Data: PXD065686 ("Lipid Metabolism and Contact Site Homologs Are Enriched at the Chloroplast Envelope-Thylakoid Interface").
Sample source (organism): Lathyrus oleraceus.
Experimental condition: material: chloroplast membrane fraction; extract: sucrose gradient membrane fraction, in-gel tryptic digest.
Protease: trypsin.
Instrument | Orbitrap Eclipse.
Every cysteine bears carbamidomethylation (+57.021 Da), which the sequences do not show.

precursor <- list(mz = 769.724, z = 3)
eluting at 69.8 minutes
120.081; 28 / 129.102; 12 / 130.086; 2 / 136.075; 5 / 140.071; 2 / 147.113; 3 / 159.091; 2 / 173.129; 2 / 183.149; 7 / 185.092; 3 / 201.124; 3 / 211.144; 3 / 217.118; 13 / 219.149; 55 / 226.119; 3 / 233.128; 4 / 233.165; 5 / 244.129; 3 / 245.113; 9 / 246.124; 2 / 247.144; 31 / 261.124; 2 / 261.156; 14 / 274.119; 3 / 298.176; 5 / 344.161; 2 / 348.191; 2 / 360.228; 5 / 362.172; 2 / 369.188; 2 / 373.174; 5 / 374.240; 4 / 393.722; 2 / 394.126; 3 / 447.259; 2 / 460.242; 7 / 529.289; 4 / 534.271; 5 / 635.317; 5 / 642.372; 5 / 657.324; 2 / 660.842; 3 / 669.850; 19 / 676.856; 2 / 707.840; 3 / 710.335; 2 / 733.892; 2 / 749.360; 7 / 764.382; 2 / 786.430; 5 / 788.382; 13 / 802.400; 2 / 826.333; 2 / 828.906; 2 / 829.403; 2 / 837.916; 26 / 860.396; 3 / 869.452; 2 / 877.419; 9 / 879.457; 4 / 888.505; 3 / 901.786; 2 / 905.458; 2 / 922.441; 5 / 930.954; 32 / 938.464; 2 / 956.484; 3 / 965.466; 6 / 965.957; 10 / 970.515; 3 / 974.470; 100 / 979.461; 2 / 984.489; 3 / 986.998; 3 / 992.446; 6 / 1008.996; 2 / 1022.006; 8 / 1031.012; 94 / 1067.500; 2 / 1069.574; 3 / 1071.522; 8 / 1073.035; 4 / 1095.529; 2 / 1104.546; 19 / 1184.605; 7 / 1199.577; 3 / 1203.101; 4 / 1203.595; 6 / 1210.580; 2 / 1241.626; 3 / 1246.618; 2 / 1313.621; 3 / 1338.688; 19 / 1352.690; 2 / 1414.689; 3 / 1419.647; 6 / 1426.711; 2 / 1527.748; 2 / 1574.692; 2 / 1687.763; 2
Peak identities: 147.113 y1 +K, 261.156 y2 +N, 374.240 y3 +I, 534.271 y4 +C, 635.317 y5 +T, 749.360 y6 +N, 877.419 y7 +Q, 992.446 y8 +D, 1419.647 y12, 710.335 y12^2, 788.382 y13^2 +R, 837.916 y14^2 +V, 930.954 y15^2 +W, 974.470 y16^2 +S, 1031.012 y17^2 +L, 1104.546 y18^2 +F, 247.144 b2 +VF, 360.228 b3 +L, 447.259 b4 +S, 888.505 b7 +WVR, 129.102 y1-18, 130.086 y1-17, 244.129 y2-17, 860.396 y7-17, 828.906 y14-18^2, 829.403 y14-17^2, 922.441 y15-17^2, 965.466 y16-18^2, 965.957 y16-17^2, 1022.006 y17-18^2, 1069.574 b9-17, 219.149 a2, 173.129 int LS-28, 201.124 int LS, 246.124 int SW-28, 274.119 int SW, 348.191 int FLS, 529.289 int SWVR, 120.081 imm(F), 159.091 imm(W)
Suggested sequence: VFLSWVRPTTQDQNTCINK (0.99)
Modified residues: only the fixed ones; Monoisotopic mass: 2306.1478 Da; Matched intensity: 70%; Bond coverage: 15 of 18; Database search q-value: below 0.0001; Neutral mass: 2306.150 Da